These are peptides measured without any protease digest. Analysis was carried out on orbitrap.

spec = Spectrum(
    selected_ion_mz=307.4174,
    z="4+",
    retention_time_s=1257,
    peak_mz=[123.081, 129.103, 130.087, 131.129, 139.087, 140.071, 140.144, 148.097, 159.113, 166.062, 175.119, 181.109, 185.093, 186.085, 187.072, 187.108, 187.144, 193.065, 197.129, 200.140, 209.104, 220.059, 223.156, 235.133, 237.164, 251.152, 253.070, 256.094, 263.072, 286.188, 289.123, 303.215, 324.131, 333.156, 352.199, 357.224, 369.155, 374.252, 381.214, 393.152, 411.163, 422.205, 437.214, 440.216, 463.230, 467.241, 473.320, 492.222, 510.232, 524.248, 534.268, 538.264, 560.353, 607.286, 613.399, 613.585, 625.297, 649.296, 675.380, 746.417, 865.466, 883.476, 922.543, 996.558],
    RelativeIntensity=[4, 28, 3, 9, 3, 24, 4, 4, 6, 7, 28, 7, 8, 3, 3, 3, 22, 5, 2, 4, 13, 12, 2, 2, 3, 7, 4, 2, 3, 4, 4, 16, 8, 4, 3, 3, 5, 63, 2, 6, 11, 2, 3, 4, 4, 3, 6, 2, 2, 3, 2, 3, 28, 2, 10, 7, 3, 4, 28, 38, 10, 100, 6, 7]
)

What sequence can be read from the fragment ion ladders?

The precursor ion (m/z 307.4174, charge 4+) has a neutral mass of 1225.640 Da.

y series read C-terminus first; origin at water plus a proton (19.018):
y1 175.119: +156.101 = R
y2 303.215: +128.096 = K
y3 374.252: +71.037 = A
y4 473.320: +99.068 = V
y5 560.353: +87.033 = S
y6 675.380: +115.027 = D
y7 746.417: +71.037 = A
y8 883.476: +137.059 = H
y9 996.558: +113.082 = L/I
Step from the final y ion to the whole peptide (MH+): 230.09 = a gap that may be E + T, or M + V (this step gives no order)

These steps get as far as [gap 230.09]LHADSVAKR, leaving the gaps open. L stands for leucine or isoleucine, which have the same mass.

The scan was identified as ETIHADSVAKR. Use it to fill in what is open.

230.09 = ET (calculated 230.090)
The peptide's calculated mass is 1225.641 Da.

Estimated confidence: very high, 99%
Annotated peaks:
y8: 883.476
y3: 374.252
y7: 746.417
y1: 175.119
y5: 560.353
y6: 675.380
y2: 303.215
int(HA): 209.104
int(HADS): 411.163
y8-H2O: 865.466
int(HAD): 324.131
int(HA-CO): 181.109
y9: 996.558
int(IH): 251.152
y4: 473.320
int(SV-CO): 159.113
b6-H2O: 649.296
b4-H2O: 463.230
int(AK): 200.140
y2-NH3: 286.188
y3-NH3: 357.224
int(TIH): 352.199
int(IHAD): 437.214
y4++: 237.164
int(AD): 187.072
int(SV): 187.108
int(IH-CO): 223.156
b5-H2O: 534.268